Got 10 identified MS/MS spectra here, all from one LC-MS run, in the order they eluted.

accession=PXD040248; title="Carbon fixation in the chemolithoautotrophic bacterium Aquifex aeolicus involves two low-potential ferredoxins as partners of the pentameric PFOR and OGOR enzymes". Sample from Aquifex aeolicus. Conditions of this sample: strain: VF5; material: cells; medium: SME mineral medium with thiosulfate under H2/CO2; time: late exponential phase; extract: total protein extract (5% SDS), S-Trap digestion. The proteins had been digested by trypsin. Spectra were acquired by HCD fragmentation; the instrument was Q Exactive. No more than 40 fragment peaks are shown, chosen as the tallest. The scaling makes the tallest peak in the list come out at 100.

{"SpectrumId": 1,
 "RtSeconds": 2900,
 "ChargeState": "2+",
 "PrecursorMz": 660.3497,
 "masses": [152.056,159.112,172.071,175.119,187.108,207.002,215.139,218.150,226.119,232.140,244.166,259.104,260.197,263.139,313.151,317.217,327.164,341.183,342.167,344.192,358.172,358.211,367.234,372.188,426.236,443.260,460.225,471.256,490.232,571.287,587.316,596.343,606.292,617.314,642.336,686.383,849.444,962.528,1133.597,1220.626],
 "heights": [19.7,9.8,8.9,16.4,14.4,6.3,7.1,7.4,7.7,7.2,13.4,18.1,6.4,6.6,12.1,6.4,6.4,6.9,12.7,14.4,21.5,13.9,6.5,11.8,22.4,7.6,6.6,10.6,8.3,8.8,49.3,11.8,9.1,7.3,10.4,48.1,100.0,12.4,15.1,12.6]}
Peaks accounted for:
| m/z | ion |
|---|---|
| 244.166 | y2 +PK |
| 358.211 | y3 +N |
| 587.316 | y5 +TQ |
| 686.383 | y6 +V |
| 849.444 | y7 +Y |
| 962.528 | y8 +I |
| 1133.597 | y10 +GN |
| 1220.626 | y11 +S |
| 187.108 | b2 +VS |
| 358.172 | b4 +GN |
| 471.256 | b5 +I |
| 341.183 | y3-NH3 |
| 226.119 | b3-H2O |
| 159.112 | a2 |
| 443.260 | a5 |
| 172.071 | int(GN) |
| 259.104 | int(SGN) |
| 263.139 | int(YV) |
| 372.188 | int(SGNI) |
First choice: VSGNIYVTQNPK
Probability: 0.99
Calculated monoisotopic mass: 1318.6881 Da
Protein's organism: Aquifex aeolicus

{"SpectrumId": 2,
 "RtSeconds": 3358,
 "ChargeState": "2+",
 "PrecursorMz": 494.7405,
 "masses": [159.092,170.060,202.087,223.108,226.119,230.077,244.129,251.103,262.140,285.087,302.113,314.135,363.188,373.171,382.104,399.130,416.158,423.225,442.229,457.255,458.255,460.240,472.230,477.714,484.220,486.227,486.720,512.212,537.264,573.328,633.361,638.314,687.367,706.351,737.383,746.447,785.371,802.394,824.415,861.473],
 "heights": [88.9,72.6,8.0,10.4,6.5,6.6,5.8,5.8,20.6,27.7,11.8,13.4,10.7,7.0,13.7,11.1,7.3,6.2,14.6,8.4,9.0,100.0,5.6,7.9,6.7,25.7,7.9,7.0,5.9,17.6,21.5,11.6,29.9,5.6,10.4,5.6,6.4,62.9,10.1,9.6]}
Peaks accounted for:
| m/z | ion |
|---|---|
| 262.140 | y2 +DK |
| 363.188 | y3 +T |
| 460.240 | y4 +P |
| 573.328 | y5 +L |
| 687.367 | y6 +N |
| 802.394 | y7 +D |
| 302.113 | b2 +WD |
| 416.158 | b3 +N |
| 244.129 | y2-H2O |
| 442.229 | y4-H2O |
| 785.371 | y7-NH3 |
| 399.130 | b3-NH3 |
| 512.212 | b4-NH3 |
| 486.227 | precursor-NH3(2+) |
| 230.077 | int(DN) |
| 314.135 | int(PTD) |
| 159.092 | imm. W |
First choice: WDNLPTDK
Probability: 0.99
Calculated monoisotopic mass: 987.4662 Da
Protein's organism: Aquifex aeolicus
Likely also present: KDIPIFEK (2+, m/z 495.29): y3 423.225, y5 633.361, y6 746.447, y7 861.473

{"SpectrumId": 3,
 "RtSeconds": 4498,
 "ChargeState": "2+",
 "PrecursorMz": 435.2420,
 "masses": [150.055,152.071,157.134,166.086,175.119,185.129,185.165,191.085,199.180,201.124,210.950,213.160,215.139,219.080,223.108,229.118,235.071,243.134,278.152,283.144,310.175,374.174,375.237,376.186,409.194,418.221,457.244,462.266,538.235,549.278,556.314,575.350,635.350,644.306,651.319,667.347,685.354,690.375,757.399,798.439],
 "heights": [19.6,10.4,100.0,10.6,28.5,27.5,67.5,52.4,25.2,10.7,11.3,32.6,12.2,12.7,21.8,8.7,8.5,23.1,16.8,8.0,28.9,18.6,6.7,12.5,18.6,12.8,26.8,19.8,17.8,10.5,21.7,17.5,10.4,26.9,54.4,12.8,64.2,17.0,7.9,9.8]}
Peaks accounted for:
| m/z | ion |
|---|---|
| 310.175 | y2 +YK |
| 457.244 | y3 +F |
| 556.314 | y4 +V |
| 685.354 | y5 +E |
| 798.439 | y6 +L |
| 185.129 | b2 +AL |
| 667.347 | y5-H2O |
| 157.134 | a2 |
| 376.186 | int(EVF) |
First choice: ALEVFYK
Probability: 0.99
Calculated monoisotopic mass: 868.4695 Da
Protein's organism: Aquifex aeolicus

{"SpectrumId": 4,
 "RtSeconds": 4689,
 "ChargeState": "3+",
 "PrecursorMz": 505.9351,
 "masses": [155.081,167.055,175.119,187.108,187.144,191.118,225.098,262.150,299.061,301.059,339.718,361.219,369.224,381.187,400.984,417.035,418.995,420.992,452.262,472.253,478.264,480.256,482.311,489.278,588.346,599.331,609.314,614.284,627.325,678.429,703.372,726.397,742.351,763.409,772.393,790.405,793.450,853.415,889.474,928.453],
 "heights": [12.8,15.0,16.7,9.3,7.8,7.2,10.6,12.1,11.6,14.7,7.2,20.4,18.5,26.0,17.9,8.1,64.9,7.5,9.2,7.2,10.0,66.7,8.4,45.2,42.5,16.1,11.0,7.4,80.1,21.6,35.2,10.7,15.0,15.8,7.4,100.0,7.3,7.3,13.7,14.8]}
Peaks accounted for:
| m/z | ion |
|---|---|
| 175.119 | y1 +R |
| 262.150 | y2 +S |
| 361.219 | y3 +V |
| 489.278 | y4 +Q |
| 588.346 | y5 +V |
| 703.372 | y6 +D |
| 790.405 | y7 +S |
| 889.474 | y8 +V |
| 225.098 | b2 +HS |
| 381.187 | b4 +GV |
| 480.256 | b5 +V |
| 627.325 | b6 +F |
| 726.397 | b7 +V |
| 928.453 | b9 +SD |
| 472.253 | y4-NH3 |
| 772.393 | y7-H2O |
| 609.314 | b6-H2O |
| 452.262 | a5 |
| 599.331 | a6 |
| 187.108 | int(VS) |
First choice: HSGVVFVSDVQVSR
Probability: 0.99
Calculated monoisotopic mass: 1514.7841 Da
Protein's organism: Aquifex aeolicus

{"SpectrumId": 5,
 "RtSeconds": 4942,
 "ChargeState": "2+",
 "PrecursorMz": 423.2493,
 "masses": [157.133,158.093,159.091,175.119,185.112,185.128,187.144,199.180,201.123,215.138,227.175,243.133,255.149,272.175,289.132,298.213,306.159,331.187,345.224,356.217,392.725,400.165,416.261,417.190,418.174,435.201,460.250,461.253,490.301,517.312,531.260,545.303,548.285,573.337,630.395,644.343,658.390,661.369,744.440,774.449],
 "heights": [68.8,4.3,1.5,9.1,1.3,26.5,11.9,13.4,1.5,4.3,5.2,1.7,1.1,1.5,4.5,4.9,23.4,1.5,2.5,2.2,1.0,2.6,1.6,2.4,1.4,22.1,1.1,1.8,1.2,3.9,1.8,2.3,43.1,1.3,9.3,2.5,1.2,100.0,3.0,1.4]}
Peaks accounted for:
| m/z | ion |
|---|---|
| 175.119 | y1 +R |
| 306.159 | y2 +M |
| 435.201 | y3 +E |
| 548.285 | y4 +L |
| 661.369 | y5 +L |
| 331.187 | y5(2+) |
| 774.449 | y6 +I |
| 185.128 | b2 +AI |
| 298.213 | b3 +L |
| 158.093 | y1-NH3 |
| 289.132 | y2-NH3 |
| 417.190 | y3-H2O |
| 418.174 | y3-NH3 |
| 531.260 | y4-NH3 |
| 644.343 | y5-NH3 |
| 157.133 | a2 |
| 199.180 | int(IL-CO) |
| 215.138 | int(LE-CO) |
| 227.175 | int(IL) |
| 243.133 | int(LE) |
| 356.217 | int(LLE) |
First choice: AILLEMR
Probability: 0.99
Calculated monoisotopic mass: 844.4841 Da
Protein's organism: Aquifex aeolicus

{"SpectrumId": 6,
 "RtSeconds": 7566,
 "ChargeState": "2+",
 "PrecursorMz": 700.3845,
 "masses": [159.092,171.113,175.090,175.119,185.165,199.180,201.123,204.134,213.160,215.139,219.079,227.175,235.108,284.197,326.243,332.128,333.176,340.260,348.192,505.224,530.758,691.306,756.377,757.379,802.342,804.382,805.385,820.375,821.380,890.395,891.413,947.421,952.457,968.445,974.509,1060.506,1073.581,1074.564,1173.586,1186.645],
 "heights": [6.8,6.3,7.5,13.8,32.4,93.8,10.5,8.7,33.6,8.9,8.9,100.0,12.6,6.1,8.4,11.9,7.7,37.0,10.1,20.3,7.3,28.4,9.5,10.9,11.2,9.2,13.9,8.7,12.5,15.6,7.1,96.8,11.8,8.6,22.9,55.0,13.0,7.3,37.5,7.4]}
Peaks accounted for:
| m/z | ion |
|---|---|
| 204.134 | y2 +GK |
| 333.176 | y3 +E |
| 505.224 | y5 +GD |
| 691.306 | y6 +W |
| 890.395 | y8 +AQ |
| 947.421 | y9 +G |
| 1060.506 | y10 +L |
| 530.758 | y10(2+) |
| 1173.586 | y11 +I |
| 227.175 | b2 +LI |
| 340.260 | b3 +I |
| 802.342 | y7-NH3 |
| 199.180 | a2 |
| 171.113 | int(LG) |
| 284.197 | int(ILG) |
| 159.092 | imm. W |
First choice: LIILGAQWGDEGK
Probability: 0.99
Calculated monoisotopic mass: 1398.7507 Da
Protein's organism: Aquifex aeolicus

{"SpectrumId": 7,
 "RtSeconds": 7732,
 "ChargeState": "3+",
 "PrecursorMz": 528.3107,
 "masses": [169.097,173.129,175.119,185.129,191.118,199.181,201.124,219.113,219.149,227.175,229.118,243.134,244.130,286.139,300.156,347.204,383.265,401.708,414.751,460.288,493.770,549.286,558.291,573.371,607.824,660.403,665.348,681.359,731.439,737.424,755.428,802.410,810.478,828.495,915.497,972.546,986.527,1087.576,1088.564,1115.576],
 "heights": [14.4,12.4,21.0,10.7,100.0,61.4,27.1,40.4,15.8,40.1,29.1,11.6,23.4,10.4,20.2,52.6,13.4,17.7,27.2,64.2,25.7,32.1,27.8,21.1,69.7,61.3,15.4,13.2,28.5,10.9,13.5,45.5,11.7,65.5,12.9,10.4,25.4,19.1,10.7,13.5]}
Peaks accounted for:
| m/z | ion |
|---|---|
| 175.119 | y1 +R |
| 347.204 | y3 +AT |
| 460.288 | y4 +I |
| 573.371 | y5 +L |
| 660.403 | y6 +S |
| 731.439 | y7 +A |
| 828.495 | y8 +P |
| 414.751 | y8(2+) |
| 972.546 | y10 +GS |
| 1087.576 | y11 +D |
| 227.175 | b2 +II |
| 383.265 | b4 +VG |
| 755.428 | b8 |
| 810.478 | y8-H2O |
| 737.424 | b8-H2O |
| 199.181 | a2 |
| 169.097 | int(PA) |
| 173.129 | int(SL-CO) |
| 185.129 | int(IA) |
| 201.124 | int(SL) |
| 229.118 | int(ID) |
| 286.139 | int(GID) |
First choice: IIVGIDGSPASLIATR
Probability: 0.99
Calculated monoisotopic mass: 1581.9090 Da
Protein's organism: Aquifex aeolicus

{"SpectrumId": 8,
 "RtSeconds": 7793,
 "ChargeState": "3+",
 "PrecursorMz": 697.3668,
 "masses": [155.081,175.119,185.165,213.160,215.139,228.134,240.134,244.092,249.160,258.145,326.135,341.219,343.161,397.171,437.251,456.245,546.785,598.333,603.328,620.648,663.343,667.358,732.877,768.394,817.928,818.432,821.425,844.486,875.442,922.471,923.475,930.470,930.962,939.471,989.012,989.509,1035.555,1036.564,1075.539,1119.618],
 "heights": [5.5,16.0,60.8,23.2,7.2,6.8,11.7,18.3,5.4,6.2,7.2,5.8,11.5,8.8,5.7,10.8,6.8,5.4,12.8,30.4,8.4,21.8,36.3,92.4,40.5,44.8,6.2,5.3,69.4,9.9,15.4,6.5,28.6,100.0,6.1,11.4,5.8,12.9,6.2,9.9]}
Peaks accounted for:
| m/z | ion |
|---|---|
| 175.119 | y1 +R |
| 437.251 | y3 +YV |
| 663.343 | y5 +PE |
| 546.785 | y9(2+) |
| 603.328 | y10(2+) +I |
| 667.358 | y11(2+) +Q |
| 732.877 | y12(2+) +M |
| 768.394 | y13(2+) +A |
| 817.928 | y14(2+) +V |
| 875.442 | y15(2+) +D |
| 939.471 | y16(2+) +Q |
| 989.012 | y17(2+) +V |
| 213.160 | b2 +LV |
| 341.219 | b3 +Q |
| 456.245 | b4 +D |
| 1075.539 | y9-NH3 |
| 930.470 | y16-H2O(2+) |
| 930.962 | y16-NH3(2+) |
| 185.165 | a2 |
| 228.134 | int(VQ) |
| 244.092 | int(QD) |
| 343.161 | int(VQD) |
| 818.432 | y14(2+) 13C |
| 989.509 | y17(2+) 13C |
First choice: LVQDVAMQIAAMRPEYVR
Probability: 0.99
Calculated monoisotopic mass: 2089.0813 Da
Protein's organism: Aquifex aeolicus

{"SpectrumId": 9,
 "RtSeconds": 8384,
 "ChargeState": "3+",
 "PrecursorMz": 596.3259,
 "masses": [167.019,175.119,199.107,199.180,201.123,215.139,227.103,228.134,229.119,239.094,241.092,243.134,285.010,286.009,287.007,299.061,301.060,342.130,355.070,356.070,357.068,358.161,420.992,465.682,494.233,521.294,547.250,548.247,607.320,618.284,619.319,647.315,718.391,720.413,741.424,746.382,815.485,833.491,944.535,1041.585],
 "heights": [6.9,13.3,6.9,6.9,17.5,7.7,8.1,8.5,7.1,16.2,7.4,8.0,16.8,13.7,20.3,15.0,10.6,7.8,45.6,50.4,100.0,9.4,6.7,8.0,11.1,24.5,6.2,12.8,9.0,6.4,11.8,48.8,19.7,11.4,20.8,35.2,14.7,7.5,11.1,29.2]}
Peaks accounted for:
| m/z | ion |
|---|---|
| 815.485 | y7 |
| 944.535 | y8 +E |
| 1041.585 | y9 +P |
| 521.294 | y9(2+) |
| 548.247 | b4 |
| 647.315 | b5 +V |
| 746.382 | b6 +V |
| 619.319 | a5 |
| 718.391 | a6 |
| 342.130 | int(PED) |
First choice: ERDFVVPEDVLDLLK
Probability: 0.90
Calculated monoisotopic mass: 1785.9513 Da
Protein's organism: Aquifex aeolicus

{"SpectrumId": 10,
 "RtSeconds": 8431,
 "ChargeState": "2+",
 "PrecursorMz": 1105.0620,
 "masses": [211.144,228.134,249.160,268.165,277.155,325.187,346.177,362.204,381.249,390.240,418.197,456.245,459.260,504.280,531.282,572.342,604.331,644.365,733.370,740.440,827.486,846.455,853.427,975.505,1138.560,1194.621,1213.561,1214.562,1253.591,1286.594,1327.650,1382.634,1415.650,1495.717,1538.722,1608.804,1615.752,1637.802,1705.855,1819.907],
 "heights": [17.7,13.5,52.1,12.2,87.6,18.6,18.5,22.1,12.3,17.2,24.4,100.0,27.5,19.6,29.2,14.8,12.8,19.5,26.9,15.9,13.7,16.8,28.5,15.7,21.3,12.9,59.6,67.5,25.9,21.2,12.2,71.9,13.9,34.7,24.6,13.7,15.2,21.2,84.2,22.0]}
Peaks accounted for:
| m/z | ion |
|---|---|
| 740.440 | y7 |
| 827.486 | y8 +S |
| 1194.621 | y11 +GYF |
| 1538.722 | y14 +NDD |
| 1637.802 | y15 +V |
| 346.177 | b3 +PTF |
| 459.260 | b4 +L |
| 572.342 | b5 +L |
First choice: PTFLLVNDDGYFSPGINALR
Probability: 0.90
Calculated monoisotopic mass: 2208.1215 Da
Protein's organism: Aquifex aeolicus